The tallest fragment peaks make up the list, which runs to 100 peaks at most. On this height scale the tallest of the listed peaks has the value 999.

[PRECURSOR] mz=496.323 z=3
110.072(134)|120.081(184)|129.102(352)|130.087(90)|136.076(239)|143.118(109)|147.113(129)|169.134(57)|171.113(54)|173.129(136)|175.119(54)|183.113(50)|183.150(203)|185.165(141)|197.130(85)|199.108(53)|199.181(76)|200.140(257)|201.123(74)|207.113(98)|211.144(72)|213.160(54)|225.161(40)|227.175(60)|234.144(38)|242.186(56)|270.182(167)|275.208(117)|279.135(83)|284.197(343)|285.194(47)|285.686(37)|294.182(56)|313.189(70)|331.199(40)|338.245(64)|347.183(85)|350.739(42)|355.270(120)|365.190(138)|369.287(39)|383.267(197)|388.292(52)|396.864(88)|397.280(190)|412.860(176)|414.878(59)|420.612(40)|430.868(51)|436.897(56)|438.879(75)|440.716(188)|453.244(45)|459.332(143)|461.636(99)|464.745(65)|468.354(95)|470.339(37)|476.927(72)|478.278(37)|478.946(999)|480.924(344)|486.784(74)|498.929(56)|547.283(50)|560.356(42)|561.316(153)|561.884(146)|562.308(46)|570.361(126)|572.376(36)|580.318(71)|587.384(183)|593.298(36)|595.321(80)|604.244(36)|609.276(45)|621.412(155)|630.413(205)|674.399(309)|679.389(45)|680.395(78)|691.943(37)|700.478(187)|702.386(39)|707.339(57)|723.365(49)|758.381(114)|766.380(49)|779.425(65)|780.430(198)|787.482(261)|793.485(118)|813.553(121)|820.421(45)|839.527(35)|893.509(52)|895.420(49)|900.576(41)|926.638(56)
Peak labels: {"147.11": "y1 +K", "275.21": "y2 +K", "388.29": "y3 +L", "459.33": "y4 +A", "587.38": "y5 +Q", "700.48": "y6 +I", "350.74": "y6^2", "813.55": "y7 +I", "926.64": "y8 +I", "561.88": "y10^2 +PV", "630.41": "y11^2 +H", "420.61": "y11^3", "365.19": "b3 +NIH", "561.32": "b5 +PV", "674.40": "b6 +I", "787.48": "b7 +I", "900.58": "b8 +I", "129.10": "y1-H2O", "130.09": "y1-NH3", "570.36": "y5-NH3", "285.69": "y5-NH3^2", "347.18": "b3-H2O", "200.14": "a2", "313.19": "IQA internal", "110.07": "imm(H)"}
First choice: NIHPVIIIQALKK
Confidence in the match: 0.99
Monoisotopic mass: 1485.9395 Da
Explained intensity: 32%
Backbone bonds with an ion: 10 of 12
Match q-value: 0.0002
Protein match: T-complex protein 1 subunit gamma (CCT3, P39077)
Residues: 115-127
Organism: Saccharomyces cerevisiae
Precursor neutral mass: 1485.947 Da
Stretches of unproven order: N1-I2, P4-V5

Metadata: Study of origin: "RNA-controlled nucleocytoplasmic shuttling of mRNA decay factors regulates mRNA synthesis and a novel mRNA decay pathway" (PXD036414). This one is from Saccharomyces cerevisiae. Sample conditions: treatment: anti-FLAG pull-down (bait Xrn1-FLAG); extract: SDS-PAGE in-gel tryptic digest. Digestion of the proteins employed trypsin. Run on Q Exactive, fragmented with HCD.